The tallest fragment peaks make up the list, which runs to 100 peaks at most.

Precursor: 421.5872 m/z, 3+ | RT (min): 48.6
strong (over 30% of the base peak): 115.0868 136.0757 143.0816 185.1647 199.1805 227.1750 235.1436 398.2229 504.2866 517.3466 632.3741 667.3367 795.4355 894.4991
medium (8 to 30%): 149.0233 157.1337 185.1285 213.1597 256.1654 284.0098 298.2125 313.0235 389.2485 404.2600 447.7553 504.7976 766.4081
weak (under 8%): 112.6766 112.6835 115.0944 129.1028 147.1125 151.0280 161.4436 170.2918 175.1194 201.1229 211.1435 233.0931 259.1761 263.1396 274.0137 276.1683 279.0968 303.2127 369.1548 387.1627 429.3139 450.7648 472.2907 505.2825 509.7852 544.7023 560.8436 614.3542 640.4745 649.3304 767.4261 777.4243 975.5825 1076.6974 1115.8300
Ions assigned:
115.0868: a2
129.1028: y1-H2O
136.0757: imm(Y)
143.0816: b2
147.1125: y1
157.1337: internal AL-CO
185.1285: internal AL
185.1647: internal LV-CO
199.1805: internal LL-CO
213.1597: internal LV
227.1750: internal LL
235.1436: internal VY-CO
256.1654: b3
259.1761: y4(2+)
263.1396: internal VY
279.0968: internal YD
298.2125: internal ALL
303.2127: y2
398.2229: y6(2+)
404.2600: y3
447.7553: y7(2+)
517.3466: y4
560.8436: y9(2+)
614.3542: y5-H2O
632.3741: y5
777.4243: y6-H2O
795.4355: y6
894.4991: y7
Likeliest peptide: AALLVYDITRK, probability 0.99
Theoretical neutral mass: 1261.7394 Da; Error: +0.3 ppm; Taxon: Homo sapiens

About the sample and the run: The biological material was derived from Homo sapiens. Fragment ions were generated by HCD.